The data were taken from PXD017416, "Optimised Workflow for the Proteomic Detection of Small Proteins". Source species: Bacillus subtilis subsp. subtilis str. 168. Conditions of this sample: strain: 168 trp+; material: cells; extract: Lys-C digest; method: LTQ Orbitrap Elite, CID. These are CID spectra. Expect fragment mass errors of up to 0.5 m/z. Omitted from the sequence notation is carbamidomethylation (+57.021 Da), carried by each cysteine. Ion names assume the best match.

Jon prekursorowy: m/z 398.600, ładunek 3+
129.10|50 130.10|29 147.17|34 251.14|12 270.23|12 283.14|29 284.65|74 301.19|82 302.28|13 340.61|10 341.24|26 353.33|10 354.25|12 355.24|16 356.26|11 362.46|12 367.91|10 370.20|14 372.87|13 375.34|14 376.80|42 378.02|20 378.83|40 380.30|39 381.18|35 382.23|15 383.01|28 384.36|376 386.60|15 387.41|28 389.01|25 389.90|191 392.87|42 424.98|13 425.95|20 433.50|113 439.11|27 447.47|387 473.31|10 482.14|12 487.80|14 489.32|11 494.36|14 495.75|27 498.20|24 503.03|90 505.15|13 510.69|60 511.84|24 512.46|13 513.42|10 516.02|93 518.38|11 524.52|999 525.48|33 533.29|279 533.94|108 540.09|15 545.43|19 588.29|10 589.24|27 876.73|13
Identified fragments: 147.17 is y1 +K, 301.19 is y3 +PG, 284.65 is b4(2+), 341.24 is b5(2+) +L, 447.47 is b7(2+) +LV, 495.75 is b8(2+) +P, 524.52 is b9(2+) +G, 129.10 is y1-H2O, 283.14 is y3-H2O, 384.36 is a3, 392.87 is precursor-H2O(3+)
Plausible peptides:
#1 (carb)-RIVRLLVPGK (fair, 75%)
Measured neutral mass: 1192.778 Da